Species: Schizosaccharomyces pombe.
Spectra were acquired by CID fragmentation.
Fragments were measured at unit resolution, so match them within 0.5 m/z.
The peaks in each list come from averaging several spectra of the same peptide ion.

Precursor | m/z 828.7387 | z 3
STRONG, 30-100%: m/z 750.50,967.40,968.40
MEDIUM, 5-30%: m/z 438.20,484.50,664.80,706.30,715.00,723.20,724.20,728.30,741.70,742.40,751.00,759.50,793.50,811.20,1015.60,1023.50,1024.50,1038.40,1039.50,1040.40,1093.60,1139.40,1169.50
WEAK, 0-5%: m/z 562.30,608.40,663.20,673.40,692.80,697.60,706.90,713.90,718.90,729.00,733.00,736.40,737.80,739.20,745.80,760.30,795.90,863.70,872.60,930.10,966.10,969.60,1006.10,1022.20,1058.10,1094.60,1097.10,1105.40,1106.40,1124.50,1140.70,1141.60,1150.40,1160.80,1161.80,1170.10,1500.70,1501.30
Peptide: QGLASFHLWTGM[Oxidation]TAPFDAVYQK
Confidence in the match: 0.99
Not ruled out: n/a
Chemical formula: C115H166N28O32S; Theoretical neutral mass: 2483.1944 Da; Explained intensity: 56%; Bond coverage: 8 of 21; Organism: Schizosaccharomyces pombe
Assigned peaks: y8 = 967.40 | b14-H2O++ = 750.50 | y8 M+1 = 968.40 | b14++ = 759.50 | y19++ = 1093.60 | b9-NH3 = 1023.50 | y9 = 1038.40 | b13-H2O++ = 715.00 | y8++ = 484.50 | y6-NH3 = 706.30 | b9-NH3 M+1 = 1024.50 | y9 M+1 = 1039.50 | y3 = 438.20 | y10 = 1139.40 | y18++ = 1058.10 | y5 = 608.40 | b10-NH3 = 1124.50 | b12++ = 673.40 | b20++ = 1105.40